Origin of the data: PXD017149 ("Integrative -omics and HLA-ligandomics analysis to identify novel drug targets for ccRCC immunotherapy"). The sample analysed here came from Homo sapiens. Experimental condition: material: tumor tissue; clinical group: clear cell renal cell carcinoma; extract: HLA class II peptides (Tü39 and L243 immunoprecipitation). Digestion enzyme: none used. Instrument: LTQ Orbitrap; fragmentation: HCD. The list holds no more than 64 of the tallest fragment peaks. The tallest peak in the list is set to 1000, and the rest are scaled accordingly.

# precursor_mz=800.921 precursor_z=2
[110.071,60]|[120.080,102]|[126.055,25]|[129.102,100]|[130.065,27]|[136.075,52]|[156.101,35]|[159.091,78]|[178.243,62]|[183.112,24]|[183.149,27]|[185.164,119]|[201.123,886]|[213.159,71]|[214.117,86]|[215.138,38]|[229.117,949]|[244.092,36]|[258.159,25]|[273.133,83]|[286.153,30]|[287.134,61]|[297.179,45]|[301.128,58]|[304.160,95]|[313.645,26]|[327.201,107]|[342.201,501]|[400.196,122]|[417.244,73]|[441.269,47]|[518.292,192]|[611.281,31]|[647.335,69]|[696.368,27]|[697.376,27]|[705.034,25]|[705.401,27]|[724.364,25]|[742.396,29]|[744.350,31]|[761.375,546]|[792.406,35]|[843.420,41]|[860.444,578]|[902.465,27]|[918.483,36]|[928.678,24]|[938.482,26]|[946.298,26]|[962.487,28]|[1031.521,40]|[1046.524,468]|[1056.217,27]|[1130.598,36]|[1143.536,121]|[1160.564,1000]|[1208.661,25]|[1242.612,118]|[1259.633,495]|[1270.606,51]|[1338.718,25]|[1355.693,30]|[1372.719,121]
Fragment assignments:
* 1160.564 = y9
* 229.117 = b2
* 201.123 = a2
* 860.444 = y7
* 761.375 = y6
* 342.201 = b3
* 1259.633 = y10
* 1046.524 = y8
* 518.292 = y4
* 400.196 = int(VNW)
* 1143.536 = y9-NH3
* 1372.719 = y11
* 185.164 = int(IV-CO)
* 1242.612 = y10-NH3
* 327.201 = int(IVN)
* 304.160 = y2
* 214.117 = int(VN)
* 273.133 = int(NW-CO)
* 159.091 = W immonium
* 417.244 = y3
* 213.159 = int(IV)
* 647.335 = y5
* 287.134 = y2-NH3
* 301.128 = int(NW)
* 441.269 = b4
* 843.420 = y7-NH3
* 215.138 = int(TL)
* 244.092 = int(NE)
* 792.406 = precursor-NH3 2+
* 744.350 = y6-NH3
* 286.153 = y2-H2O
* 1355.693 = y11-NH3
* 724.364 = b6-NH3
Call: DIIVNWVNETLRE
Estimated probability: 99%
Lower-ranked matches: none
Modifications: none
Chemical formula: C71H113N19O23
Monoisotopic mass: 1599.8257 Da
Share of listed intensity explained: 86%
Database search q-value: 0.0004
Protein: Plastin-2 (LCP1, P13796)
Protein's organism: Homo sapiens
Order not fixed by the main ion series: D1-I2, R12-E13